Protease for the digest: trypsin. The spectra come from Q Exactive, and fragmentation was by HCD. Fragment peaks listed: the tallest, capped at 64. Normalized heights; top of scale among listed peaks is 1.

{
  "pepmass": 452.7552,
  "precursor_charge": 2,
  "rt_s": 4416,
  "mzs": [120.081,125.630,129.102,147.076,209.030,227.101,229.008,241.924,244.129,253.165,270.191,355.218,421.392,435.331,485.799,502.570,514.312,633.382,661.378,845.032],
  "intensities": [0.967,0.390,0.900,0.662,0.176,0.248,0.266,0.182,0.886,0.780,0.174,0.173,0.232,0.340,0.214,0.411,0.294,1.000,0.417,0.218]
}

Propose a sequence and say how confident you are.
IRPFFPQ (secure)

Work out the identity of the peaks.
F immonium 120.081, y1 147.076, y2-NH3 227.101, y2 244.129, b2-NH3 253.165, b2 270.191, b4 514.312, a5 633.382, b5 661.378

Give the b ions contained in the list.
b2, b4 and b5.

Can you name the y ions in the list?
y1 and y2.

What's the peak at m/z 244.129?
m/z 244.129: y2, the last 2 residues (PQ), charge 1+.

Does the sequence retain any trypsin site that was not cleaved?
None present.